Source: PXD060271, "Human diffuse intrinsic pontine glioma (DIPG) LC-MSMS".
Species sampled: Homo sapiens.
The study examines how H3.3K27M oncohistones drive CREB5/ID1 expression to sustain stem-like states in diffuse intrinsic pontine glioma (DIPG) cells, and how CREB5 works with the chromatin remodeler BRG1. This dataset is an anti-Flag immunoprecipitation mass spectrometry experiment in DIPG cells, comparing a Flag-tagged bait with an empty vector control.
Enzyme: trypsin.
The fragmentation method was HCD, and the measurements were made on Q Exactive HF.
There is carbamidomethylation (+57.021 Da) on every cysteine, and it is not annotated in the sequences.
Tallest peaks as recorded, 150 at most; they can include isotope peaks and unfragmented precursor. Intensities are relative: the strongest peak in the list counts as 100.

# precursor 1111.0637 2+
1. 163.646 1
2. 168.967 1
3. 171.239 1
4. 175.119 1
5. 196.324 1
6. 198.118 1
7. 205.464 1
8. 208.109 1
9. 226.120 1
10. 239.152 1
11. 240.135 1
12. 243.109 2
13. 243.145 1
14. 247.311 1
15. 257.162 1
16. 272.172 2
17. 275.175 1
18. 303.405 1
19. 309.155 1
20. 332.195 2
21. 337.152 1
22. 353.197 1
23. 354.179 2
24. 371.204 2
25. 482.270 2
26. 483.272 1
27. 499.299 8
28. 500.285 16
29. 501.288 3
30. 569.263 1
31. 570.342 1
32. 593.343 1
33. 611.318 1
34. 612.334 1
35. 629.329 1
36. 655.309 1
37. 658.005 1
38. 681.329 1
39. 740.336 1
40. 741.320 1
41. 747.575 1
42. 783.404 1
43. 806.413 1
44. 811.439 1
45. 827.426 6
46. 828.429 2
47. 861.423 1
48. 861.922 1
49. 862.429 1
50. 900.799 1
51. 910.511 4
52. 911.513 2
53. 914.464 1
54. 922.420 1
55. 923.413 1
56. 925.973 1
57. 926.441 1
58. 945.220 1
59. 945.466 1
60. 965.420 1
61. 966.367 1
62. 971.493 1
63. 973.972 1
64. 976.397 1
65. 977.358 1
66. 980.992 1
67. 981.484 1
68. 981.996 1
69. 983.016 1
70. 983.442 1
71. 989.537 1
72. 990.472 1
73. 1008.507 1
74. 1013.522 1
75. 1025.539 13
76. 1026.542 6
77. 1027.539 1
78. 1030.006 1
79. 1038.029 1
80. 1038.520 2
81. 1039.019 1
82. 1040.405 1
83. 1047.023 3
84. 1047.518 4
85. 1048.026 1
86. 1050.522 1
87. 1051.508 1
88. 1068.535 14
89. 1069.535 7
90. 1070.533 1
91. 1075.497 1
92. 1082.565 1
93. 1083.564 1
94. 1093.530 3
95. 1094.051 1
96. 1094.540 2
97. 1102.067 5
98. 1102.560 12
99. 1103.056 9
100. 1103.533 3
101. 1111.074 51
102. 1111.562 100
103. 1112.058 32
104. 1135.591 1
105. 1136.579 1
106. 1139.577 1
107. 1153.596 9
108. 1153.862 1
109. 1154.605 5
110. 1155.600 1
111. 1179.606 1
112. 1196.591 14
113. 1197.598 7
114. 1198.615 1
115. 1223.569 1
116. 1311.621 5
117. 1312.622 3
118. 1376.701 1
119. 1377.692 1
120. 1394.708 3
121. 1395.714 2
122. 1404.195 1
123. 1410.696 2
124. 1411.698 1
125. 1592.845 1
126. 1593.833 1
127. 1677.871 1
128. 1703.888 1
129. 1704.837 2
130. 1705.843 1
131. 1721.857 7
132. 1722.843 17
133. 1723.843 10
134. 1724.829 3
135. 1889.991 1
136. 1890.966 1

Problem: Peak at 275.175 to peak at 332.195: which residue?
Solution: Gap 57.020: glycine (G), residue mass 57.021.

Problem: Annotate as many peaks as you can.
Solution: 275.175 [y2]; 332.195 [y3]; 500.285 [y5]; 629.329 [y6]; 827.426 [y8]; 914.464 [y9]; 971.493 [y10]; 1068.535 [y11]; 1139.577 [y12]; 1196.591 [y13]; 1311.621 [y14]; 1410.696 [y15]; 1722.843 [y18]; 861.922 [y18 2+]; 925.973 [y19 2+]; 1047.023 [y21 2+]; 243.145 [b2]; 371.204 [b3]; 499.299 [b4]; 811.439 [b7]; 910.511 [b8]; 1025.539 [b9]; 1082.565 [b10]; 1153.596 [b11]; 1394.708 [b14]; 1721.857 [b17]; 861.423 [b17 2+]; 945.466 [b19 2+]; 973.972 [b20 2+]; 1038.029 [b21 2+]; 257.162 [y2-H2O]; 611.318 [y6-H2O]; 1050.522 [y11-H2O]; 1051.508 [y11-NH3]; 980.992 [y20-H2O 2+]; 981.484 [y20-NH3 2+]; 226.120 [b2-NH3]; 353.197 [b3-H2O]; 354.179 [b3-NH3]; 482.270 [b4-NH3]; 1008.507 [b9-NH3]; 1135.591 [b11-H2O]; 1136.579 [b11-NH3]; 1376.701 [b14-H2O]; 1377.692 [b14-NH3]; 1704.837 [b17-NH3]; 1102.067 [parent-H2O 2+]; 1102.560 [parent-NH3 2+]; 1111.074 [parent 2+]; 243.109 [NQ internal]; 569.263 [PGSPTE internal]; 483.272 [b4-NH3 iso1]; 501.288 [y5 iso1]; 828.429 [y8 iso1]; 862.429 [y18 2+ iso1]; 911.513 [b8 iso1]; 1026.542 [b9 iso1]; 1027.539 [b9 iso2]; 1047.518 [y21 2+ iso1]; 1048.026 [y21 2+ iso2]; 1069.535 [y11 iso1]; 1070.533 [y11 iso2]; 1083.564 [b10 iso1]; 1103.056 [parent-NH3 2+ iso1]; 1154.605 [b11 iso1]; 1155.600 [b11 iso2]; 1197.598 [y13 iso1]; 1312.622 [y14 iso1]; 1395.714 [b14 iso1]; 1411.698 [y15 iso1]; 1705.843 [b17-NH3 iso1]; 1723.843 [y18 iso1]

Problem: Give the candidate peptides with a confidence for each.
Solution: {"KNQKPSQVN(+0.98)GAPGSPTEPAGQK": "secure, 99%"}